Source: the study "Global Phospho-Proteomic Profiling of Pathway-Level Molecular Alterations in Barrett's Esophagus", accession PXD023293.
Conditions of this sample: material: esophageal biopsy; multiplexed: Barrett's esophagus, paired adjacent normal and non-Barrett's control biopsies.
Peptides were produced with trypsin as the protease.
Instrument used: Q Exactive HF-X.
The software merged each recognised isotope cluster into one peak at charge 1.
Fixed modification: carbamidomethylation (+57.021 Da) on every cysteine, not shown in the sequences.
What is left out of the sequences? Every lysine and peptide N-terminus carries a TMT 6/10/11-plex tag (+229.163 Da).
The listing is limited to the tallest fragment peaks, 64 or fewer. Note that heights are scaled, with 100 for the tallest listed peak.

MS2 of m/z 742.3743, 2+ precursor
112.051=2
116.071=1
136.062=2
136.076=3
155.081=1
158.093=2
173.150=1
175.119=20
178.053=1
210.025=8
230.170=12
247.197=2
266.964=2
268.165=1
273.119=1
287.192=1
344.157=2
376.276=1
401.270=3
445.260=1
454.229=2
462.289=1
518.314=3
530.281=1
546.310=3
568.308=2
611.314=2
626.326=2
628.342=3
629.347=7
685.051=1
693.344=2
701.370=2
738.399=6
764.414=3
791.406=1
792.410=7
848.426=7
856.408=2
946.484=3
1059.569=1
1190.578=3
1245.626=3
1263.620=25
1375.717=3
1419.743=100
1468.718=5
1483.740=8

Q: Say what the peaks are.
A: 136.08 (imm(Y)), 158.09 (y1-17), 175.12 (y1), 230.17 (intact tag), 273.12 (y2-17), 287.19 (b1), 344.16 (y3-17), 445.26 (b3), 518.31 (a4), 546.31 (b4), 611.31 (y6-17), 628.34 (y6), 629.35 (b5-64), 693.34 (b5), 791.41 (y7), 792.41 (b6-64), 856.41 (b6), 946.48 (b8-64), 1059.57 (b9-64), 1245.63 (b11-64), 1483.74 (precursor)

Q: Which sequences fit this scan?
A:
* GGTTM[Oxidation]YPGIADR (confidence 0.99)